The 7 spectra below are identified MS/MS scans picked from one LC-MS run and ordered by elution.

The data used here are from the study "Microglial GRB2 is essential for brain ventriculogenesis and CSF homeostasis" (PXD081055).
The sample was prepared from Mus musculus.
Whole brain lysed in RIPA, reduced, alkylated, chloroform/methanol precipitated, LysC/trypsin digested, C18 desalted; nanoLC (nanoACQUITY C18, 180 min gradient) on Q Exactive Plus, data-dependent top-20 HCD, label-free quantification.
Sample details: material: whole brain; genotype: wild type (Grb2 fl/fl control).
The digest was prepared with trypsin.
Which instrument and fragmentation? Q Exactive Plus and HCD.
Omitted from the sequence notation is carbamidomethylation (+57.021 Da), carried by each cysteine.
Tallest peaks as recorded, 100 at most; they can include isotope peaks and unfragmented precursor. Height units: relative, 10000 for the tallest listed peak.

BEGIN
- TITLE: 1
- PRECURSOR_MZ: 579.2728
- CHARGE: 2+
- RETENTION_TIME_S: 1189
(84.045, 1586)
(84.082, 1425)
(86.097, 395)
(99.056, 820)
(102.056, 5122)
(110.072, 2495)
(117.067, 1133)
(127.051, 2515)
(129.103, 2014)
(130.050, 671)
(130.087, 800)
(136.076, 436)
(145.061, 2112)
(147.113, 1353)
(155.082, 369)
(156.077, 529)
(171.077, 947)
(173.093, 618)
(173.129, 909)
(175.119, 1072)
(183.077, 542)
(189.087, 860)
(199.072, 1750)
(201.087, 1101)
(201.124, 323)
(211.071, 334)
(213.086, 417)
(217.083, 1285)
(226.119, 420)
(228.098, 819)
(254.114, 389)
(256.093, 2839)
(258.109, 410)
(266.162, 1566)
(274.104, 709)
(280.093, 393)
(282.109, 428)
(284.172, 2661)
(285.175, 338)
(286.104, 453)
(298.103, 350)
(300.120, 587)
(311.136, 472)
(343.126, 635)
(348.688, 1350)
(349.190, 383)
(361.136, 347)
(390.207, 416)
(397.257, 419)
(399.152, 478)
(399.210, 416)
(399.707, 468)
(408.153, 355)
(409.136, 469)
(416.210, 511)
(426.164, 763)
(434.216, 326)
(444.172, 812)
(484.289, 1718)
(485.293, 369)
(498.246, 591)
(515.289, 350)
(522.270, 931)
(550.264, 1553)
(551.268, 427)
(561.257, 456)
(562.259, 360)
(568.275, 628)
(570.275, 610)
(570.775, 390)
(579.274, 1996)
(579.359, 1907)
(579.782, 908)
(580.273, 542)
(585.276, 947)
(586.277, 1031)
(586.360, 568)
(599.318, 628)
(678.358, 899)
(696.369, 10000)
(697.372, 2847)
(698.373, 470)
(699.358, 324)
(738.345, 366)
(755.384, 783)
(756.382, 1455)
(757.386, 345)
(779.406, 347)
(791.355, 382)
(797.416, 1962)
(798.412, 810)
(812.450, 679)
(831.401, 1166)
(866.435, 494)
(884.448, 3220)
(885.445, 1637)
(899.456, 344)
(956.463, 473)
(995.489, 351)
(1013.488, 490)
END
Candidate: GSESTPDSLHK - very strong, 99%
Modified residues: none; Intensity explained: 71%; Bond coverage: 9 of 10; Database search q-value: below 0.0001; Observed mass: 1156.531 Da
Marked peaks:
* 696.369 = y6
* 102.056 = immonium E
* 884.448 = y8
* 697.372 = y6 isotope
* 256.093 = b3-H2O
* 284.172 = y2
* 127.051 = b2-H2O
* 110.072 = immonium H
* 145.061 = b2
* 129.103 = y1-H2O
* 579.274 = parent++
* 797.416 = y7
* 199.072 = internal-SE-H2O
* 484.289 = y4
* 885.445 = y8 isotope
* 84.045 = immonium E-H2O
* 266.162 = y2-H2O
* 550.264 = internal-PDSLH
* 84.082 = immonium K-NH3
* 147.113 = y1
* 348.688 = y6++
* 217.083 = internal-SE
* 117.067 = a2
* 171.077 = internal-ST-H2O
* 173.129 = internal-SL-CO
* 678.358 = y6-H2O
* 189.087 = internal-ST
* 444.172 = b5-H2O
* 130.087 = y1-NH3
* 274.104 = b3
* 343.126 = b4-H2O
* 599.318 = y5
* 570.275 = parent-H2O++
* 498.246 = y9-H2O++
* 300.120 = internal-PDS
* 866.435 = y8-H2O
* 1013.488 = y9
* 698.373 = y6 2nd isotope
* 282.109 = internal-PDS-H2O
* 551.268 = internal-PDSLH isotope
* 397.257 = y3
* 213.086 = internal-PD
* 399.210 = y7++
* 390.207 = y7-H2O++
* 86.097 = immonium L/I
* 570.775 = parent-H2O++ isotope
* 349.190 = y6++ isotope
* 485.293 = y4 isotope
* 995.489 = y9-H2O
* 361.136 = b4
* 779.406 = y7-H2O
* 285.175 = y2 isotope
* 434.216 = y8-NH3++
* 201.124 = internal-SL

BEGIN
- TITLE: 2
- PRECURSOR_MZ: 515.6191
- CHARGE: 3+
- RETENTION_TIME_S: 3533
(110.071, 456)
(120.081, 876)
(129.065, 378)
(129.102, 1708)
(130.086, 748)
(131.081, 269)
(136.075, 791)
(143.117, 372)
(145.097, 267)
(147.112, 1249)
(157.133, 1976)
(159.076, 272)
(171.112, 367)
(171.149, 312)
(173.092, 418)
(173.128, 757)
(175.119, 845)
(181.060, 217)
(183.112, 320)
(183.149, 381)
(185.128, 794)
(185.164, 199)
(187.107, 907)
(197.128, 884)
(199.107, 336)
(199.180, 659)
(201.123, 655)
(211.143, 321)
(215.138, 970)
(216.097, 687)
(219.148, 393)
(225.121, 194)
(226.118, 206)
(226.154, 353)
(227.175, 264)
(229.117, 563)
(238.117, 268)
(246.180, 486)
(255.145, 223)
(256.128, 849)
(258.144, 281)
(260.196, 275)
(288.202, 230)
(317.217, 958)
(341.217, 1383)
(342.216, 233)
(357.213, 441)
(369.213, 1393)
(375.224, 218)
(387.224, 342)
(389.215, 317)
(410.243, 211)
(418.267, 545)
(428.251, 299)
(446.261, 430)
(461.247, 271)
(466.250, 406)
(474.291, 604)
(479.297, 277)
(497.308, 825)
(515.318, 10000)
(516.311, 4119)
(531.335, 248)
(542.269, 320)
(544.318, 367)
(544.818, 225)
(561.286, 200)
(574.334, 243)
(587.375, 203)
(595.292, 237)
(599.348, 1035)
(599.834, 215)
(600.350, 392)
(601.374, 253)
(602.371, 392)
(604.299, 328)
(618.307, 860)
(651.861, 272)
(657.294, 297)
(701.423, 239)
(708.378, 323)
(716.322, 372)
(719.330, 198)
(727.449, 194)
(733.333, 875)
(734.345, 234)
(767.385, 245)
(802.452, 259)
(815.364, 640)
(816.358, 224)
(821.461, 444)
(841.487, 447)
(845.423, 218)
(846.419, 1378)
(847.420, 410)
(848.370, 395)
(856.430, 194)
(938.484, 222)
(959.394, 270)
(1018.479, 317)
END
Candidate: EISQFVNKPNLQK - very strong, 99%
Modified residues: none; Intensity explained: 15%; Bond coverage: 6 of 12; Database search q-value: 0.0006; Observed mass: 1543.835 Da
Marked peaks:
* 129.102 = y1-H2O
* 147.112 = y1
* 599.348 = y5
* 215.138 = a2
* 120.081 = immonium F
* 130.086 = y1-NH3
* 841.487 = y7
* 600.350 = y5 isotope
* 544.318 = y9++
* 258.144 = y2-NH3
* 651.861 = y11++
* 544.818 = y9++ isotope
* 599.834 = y10-NH3++
* 727.449 = y6
* 225.121 = b2-H2O
Likely interfering peptide: KPYPDDENLVEVK (3+, m/z 515.93): b2 226.154, y2 246.180, y3 375.224, b3 389.215, y4 474.291, y5 587.375, y6 701.423, b6 716.322

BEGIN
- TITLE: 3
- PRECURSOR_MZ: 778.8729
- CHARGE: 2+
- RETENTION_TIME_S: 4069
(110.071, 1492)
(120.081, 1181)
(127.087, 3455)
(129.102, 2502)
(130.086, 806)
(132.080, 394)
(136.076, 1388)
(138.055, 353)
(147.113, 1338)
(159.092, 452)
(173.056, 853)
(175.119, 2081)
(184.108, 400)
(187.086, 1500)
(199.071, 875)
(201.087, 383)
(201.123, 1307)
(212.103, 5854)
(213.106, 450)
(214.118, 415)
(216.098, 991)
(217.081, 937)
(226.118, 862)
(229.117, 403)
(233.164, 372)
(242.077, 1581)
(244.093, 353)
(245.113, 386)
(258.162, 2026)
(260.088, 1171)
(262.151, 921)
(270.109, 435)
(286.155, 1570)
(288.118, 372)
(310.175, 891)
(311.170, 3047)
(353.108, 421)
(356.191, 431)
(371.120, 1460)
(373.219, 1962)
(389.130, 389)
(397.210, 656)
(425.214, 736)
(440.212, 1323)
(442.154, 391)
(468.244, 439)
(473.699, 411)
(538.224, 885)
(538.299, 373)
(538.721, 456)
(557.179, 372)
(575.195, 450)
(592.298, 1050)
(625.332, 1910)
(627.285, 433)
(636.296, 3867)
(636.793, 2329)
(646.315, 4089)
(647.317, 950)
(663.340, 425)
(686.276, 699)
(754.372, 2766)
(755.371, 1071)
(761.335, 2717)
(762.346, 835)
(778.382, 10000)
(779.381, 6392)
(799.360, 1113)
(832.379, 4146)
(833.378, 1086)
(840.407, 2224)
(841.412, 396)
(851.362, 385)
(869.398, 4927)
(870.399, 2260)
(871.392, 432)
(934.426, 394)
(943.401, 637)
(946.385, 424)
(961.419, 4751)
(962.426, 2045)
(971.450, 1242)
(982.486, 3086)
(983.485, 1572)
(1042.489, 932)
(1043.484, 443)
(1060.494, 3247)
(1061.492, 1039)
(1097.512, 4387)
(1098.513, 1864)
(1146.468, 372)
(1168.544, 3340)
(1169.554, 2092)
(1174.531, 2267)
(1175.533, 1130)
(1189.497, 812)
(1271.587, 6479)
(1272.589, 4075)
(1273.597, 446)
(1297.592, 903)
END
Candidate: VWPNVEADGSEPTR - very strong, 99%
Modified residues: none; Intensity explained: 40%; Bond coverage: 9 of 13; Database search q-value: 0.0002; Observed mass: 1555.731 Da
Marked peaks:
* 1271.587 = y12
* 961.419 = y9
* 832.379 = y8
* 646.315 = y6
* 1272.589 = y12 isotope
* 636.296 = y12++
* 1060.494 = y10
* 311.170 = internal-PNV
* 761.335 = y7
* 636.793 = y12++ isotope
* 1174.531 = y11
* 175.119 = y1
* 962.426 = y9 isotope
* 258.162 = a2
* 373.219 = y3
* 242.077 = internal-DGS-H2O
* 286.155 = b2
* 440.212 = internal-PNVE
* 260.088 = internal-DGS
* 1175.533 = y11 isotope
* 833.378 = y8 isotope
* 1061.492 = y10 isotope
* 647.317 = y6 isotope
* 1042.489 = y10-H2O
* 943.401 = y9-H2O
* 159.092 = immonium W
* 1273.597 = y12 2nd isotope
* 1043.484 = y10-H2O isotope
* 627.285 = y12-H2O++
* 356.191 = y3-NH3
* 389.130 = internal-DGSE
* 244.093 = internal-ADG

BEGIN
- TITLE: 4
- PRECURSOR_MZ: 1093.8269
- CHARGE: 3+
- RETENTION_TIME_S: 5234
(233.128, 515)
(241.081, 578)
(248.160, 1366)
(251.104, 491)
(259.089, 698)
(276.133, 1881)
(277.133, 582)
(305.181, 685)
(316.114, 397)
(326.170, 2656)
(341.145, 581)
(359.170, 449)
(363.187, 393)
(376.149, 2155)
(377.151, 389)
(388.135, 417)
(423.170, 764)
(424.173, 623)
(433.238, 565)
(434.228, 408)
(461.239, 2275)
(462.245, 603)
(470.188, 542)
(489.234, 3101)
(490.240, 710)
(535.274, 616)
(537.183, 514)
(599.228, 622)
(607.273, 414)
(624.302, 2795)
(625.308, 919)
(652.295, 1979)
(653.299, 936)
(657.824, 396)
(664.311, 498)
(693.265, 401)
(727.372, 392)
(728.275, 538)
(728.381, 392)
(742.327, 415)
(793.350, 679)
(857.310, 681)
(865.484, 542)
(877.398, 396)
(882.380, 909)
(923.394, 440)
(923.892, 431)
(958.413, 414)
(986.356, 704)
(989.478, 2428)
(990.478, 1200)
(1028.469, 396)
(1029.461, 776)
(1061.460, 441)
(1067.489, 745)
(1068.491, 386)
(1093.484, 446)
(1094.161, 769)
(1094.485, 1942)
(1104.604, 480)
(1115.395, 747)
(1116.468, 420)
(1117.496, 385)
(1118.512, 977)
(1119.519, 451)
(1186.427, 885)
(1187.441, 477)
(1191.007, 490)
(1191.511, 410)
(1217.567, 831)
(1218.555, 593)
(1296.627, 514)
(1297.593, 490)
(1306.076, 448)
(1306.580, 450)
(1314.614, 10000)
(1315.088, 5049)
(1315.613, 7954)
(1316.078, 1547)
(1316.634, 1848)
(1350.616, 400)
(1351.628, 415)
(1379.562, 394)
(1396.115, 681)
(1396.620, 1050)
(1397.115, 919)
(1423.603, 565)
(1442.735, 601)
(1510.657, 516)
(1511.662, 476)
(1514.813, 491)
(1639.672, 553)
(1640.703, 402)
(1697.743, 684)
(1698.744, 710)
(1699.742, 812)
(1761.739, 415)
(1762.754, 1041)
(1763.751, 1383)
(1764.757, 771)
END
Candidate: YPDLYPQDEEEEEEAKPVEPVEETADTK - very strong, 99%
Modified residues: none; Intensity explained: 37%; Bond coverage: 15 of 27; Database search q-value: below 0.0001; Observed mass: 3278.459 Da
Marked peaks:
* 489.234 = b4
* 624.302 = a5
* 326.170 = internal-PDL
* 989.478 = y9
* 461.239 = a4
* 376.149 = b3
* 652.295 = b5
* 248.160 = y2
* 990.478 = y9 isotope
* 1396.620 = y24++ isotope
* 1118.512 = y10
* 653.299 = b5 isotope
* 625.308 = a5 isotope
* 1397.115 = y24++ 2nd isotope
* 490.240 = b4 isotope
* 1396.115 = y24++
* 793.350 = y7
* 599.228 = internal-PQDEE
* 535.274 = y5
* 462.245 = a4 isotope
* 1442.735 = y13
* 341.145 = internal-PQD
* 1423.603 = b24++
* 470.188 = internal-PQDE
* 728.275 = internal-PQDEEE
* 233.128 = a2
* 1296.627 = y12-H2O
* 664.311 = y6
* 1297.593 = y12-NH3
* 1119.519 = y10 isotope
* 388.135 = internal-EEE
* 434.228 = y4
* 657.824 = y12++
* 877.398 = b7
* 1379.562 = b11
* 363.187 = y3
* 377.151 = b3 isotope

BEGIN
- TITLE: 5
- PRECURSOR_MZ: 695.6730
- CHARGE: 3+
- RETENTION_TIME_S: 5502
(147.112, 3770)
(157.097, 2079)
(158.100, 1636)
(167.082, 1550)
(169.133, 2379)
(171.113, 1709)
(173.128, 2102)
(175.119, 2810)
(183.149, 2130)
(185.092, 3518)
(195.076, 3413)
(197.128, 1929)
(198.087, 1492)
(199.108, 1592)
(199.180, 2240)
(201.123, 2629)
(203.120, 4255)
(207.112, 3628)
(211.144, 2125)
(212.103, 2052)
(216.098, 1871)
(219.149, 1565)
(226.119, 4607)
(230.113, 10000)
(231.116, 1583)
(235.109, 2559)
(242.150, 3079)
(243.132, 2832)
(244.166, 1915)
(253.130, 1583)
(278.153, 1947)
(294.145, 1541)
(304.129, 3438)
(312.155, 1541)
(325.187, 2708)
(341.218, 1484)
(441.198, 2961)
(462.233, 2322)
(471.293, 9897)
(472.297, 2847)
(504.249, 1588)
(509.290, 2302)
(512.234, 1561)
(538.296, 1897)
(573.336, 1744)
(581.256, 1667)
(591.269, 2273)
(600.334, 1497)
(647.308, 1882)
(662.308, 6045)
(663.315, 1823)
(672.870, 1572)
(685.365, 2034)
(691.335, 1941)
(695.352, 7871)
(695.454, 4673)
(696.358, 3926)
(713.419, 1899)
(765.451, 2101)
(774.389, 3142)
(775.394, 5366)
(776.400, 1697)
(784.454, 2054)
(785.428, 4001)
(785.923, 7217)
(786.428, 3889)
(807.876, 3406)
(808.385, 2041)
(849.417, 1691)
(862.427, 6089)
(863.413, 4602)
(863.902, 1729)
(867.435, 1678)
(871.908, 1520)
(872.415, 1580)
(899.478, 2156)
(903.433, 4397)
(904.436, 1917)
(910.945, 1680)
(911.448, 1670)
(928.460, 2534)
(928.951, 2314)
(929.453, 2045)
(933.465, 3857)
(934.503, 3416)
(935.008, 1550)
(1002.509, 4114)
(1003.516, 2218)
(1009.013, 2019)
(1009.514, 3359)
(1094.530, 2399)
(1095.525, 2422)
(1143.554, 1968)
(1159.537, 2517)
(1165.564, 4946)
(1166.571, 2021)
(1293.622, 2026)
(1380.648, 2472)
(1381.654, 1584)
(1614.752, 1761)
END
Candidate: TQLQSFSQYVENRPEMK - very strong, 99%
Modified residues: none; Intensity explained: 24%; Bond coverage: 12 of 16; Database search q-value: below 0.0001; Observed mass: 2083.997 Da
Marked peaks:
* 230.113 = b2
* 1165.564 = y9
* 903.433 = y7
* 1002.509 = y8
* 147.112 = y1
* 807.876 = y13++
* 774.389 = y6
* 325.187 = b3-H2O
* 928.460 = y15++
* 1380.648 = y11
* 1003.516 = y8 isotope
* 212.103 = b2-H2O
* 808.385 = y13++ isotope
* 1293.622 = y10
* 1166.571 = y9 isotope
* 278.153 = y2
* 904.436 = y7 isotope
* 647.308 = y10++
* 1614.752 = y13
* 504.249 = y4
* 1381.654 = y11 isotope
* 231.116 = b2 isotope
* 872.415 = y14++ isotope
* 871.908 = y14++

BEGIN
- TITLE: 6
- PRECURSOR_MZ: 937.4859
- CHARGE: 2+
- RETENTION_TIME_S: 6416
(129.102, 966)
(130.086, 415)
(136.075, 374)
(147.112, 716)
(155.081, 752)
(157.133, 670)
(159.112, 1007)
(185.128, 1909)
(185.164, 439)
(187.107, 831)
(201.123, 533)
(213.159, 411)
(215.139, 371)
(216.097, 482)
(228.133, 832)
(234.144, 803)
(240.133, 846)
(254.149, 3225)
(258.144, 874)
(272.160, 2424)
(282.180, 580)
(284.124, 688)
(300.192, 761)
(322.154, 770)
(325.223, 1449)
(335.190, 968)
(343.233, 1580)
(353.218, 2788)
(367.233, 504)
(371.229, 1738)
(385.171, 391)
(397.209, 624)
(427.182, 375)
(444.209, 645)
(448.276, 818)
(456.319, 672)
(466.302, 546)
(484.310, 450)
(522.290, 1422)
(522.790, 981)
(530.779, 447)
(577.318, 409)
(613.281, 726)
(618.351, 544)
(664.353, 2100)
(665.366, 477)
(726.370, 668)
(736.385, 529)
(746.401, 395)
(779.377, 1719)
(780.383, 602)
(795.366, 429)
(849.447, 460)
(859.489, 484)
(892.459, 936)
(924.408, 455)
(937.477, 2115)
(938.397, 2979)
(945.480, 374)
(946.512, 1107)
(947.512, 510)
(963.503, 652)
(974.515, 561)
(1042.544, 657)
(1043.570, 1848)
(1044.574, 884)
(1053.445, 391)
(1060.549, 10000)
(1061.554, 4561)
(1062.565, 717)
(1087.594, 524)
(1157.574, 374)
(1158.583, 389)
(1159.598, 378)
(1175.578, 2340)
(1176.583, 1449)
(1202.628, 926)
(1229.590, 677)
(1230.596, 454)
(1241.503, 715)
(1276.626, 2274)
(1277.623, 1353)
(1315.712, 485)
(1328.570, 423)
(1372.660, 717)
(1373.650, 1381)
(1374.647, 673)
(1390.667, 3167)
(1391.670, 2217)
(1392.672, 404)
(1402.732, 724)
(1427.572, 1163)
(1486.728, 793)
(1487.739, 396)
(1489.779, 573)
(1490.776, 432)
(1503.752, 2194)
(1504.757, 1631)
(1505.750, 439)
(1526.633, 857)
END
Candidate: LASVLNTDPALDSELTSK - strong, 90%
Modified residues: none; Intensity explained: 72%; Bond coverage: 16 of 17; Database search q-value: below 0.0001; Observed mass: 1872.957 Da
Marked peaks:
* 1060.549 = y10
* 1061.554 = y10 isotope
* 254.149 = b3-H2O
* 1390.667 = y13
* 353.218 = b4-H2O
* 272.160 = b3
* 1175.578 = y11
* 1276.626 = y12
* 1391.670 = y13 isotope
* 1503.752 = y14
* 664.353 = y6
* 185.128 = b2
* 371.229 = b4
* 779.377 = y7
* 1504.757 = y14 isotope
* 343.233 = a4
* 1176.583 = y11 isotope
* 1373.650 = y13-NH3
* 1277.623 = y12 isotope
* 159.112 = internal-SV-CO
* 335.190 = y3
* 129.102 = y1-H2O
* 892.459 = y8
* 258.144 = internal-ASV
* 240.133 = internal-ASV-H2O
* 228.133 = internal-LN
* 187.107 = internal-SV
* 448.276 = y4
* 234.144 = y2
* 1486.728 = y14-NH3
* 300.192 = internal-SVL
* 613.281 = internal-PALDSE
* 1062.565 = y10 2nd isotope
* 1372.660 = y13-H2O
* 147.112 = y1
* 284.124 = internal-DPA
* 1374.647 = y13-NH3 isotope
* 456.319 = a5
* 157.133 = a2
* 1042.544 = y10-H2O
* 963.503 = y9
* 444.209 = internal-LNTD
* 397.209 = internal-DPAL
* 780.383 = y7 isotope
* 282.180 = internal-PAL
* 466.302 = b5-H2O
* 216.097 = internal-NT
* 484.310 = b5
* 530.779 = y10++
* 185.164 = internal-VL-CO
* 1505.750 = y14 2nd isotope
* 130.086 = y1-NH3
* 213.159 = internal-VL
* 577.318 = y5
* 1392.672 = y13 2nd isotope
* 1487.739 = y14-NH3 isotope
* 385.171 = internal-TDPA
* 1158.583 = y11-H2O isotope
* 945.480 = y9-H2O
* 1157.574 = y11-H2O
* 215.139 = internal-LT

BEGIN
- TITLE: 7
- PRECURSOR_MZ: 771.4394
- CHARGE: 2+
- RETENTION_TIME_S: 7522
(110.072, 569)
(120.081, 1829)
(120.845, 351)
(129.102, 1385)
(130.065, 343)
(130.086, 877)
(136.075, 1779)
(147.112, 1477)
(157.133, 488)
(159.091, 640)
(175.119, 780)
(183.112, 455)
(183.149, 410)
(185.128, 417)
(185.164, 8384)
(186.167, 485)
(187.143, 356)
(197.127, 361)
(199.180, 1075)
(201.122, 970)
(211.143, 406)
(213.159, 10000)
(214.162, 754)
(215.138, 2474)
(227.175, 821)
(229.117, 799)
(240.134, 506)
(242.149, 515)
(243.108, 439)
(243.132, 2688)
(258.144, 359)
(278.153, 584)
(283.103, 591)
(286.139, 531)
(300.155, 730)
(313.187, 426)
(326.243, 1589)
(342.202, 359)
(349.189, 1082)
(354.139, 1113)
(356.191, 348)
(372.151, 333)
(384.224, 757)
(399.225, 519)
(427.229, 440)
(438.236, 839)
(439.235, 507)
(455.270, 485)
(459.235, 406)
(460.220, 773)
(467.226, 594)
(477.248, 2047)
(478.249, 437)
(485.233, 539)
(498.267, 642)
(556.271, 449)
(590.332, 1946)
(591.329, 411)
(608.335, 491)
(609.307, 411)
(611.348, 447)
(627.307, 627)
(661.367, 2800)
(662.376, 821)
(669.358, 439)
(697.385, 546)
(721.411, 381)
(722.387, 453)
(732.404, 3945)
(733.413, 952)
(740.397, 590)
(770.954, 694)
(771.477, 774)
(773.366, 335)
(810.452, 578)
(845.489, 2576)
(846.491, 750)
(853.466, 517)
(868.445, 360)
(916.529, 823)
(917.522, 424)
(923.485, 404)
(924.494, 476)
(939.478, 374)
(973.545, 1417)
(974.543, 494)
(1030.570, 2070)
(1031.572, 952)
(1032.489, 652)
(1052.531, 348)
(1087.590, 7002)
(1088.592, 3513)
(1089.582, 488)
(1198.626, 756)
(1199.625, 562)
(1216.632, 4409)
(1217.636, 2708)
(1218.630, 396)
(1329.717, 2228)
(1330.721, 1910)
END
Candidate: VIIEGGGALAALQAMK - very strong, 99%
Modified residues: none; Intensity explained: 74%; Bond coverage: 14 of 15; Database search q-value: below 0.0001; Observed mass: 1540.864 Da
Marked peaks:
* 213.159 = b2
* 185.164 = a2
* 1087.590 = y12
* 1216.632 = y13
* 732.404 = y7
* 1088.592 = y12 isotope
* 661.367 = y6
* 1217.636 = y13 isotope
* 243.132 = internal-IE
* 845.489 = y8
* 215.138 = internal-IE-CO
* 1329.717 = y14
* 1030.570 = y11
* 477.248 = y4
* 590.332 = y5
* 1330.721 = y14 isotope
* 326.243 = b3
* 147.112 = y1
* 973.545 = y10
* 129.102 = y1-H2O
* 349.189 = y3
* 199.180 = internal-II-CO
* 733.413 = y7 isotope
* 1031.572 = y11 isotope
* 130.086 = y1-NH3
* 916.529 = y9
* 227.175 = internal-II
* 460.220 = y4-NH3
* 384.224 = internal-AALQ
* 1198.626 = y13-H2O
* 214.162 = b2 isotope
* 846.491 = y8 isotope
* 300.155 = internal-IEG
* 278.153 = y2
* 1199.625 = y13-H2O isotope
* 697.385 = b8
* 242.149 = internal-LQ
* 974.543 = y10 isotope
* 608.335 = b7-H2O
* 157.133 = internal-AL-CO
* 186.167 = a2 isotope
* 243.108 = internal-GGGA
* 478.249 = y4 isotope
* 313.187 = internal-ALQ
* 185.128 = internal-AL
* 459.235 = y4-H2O
* 1218.630 = y13 2nd isotope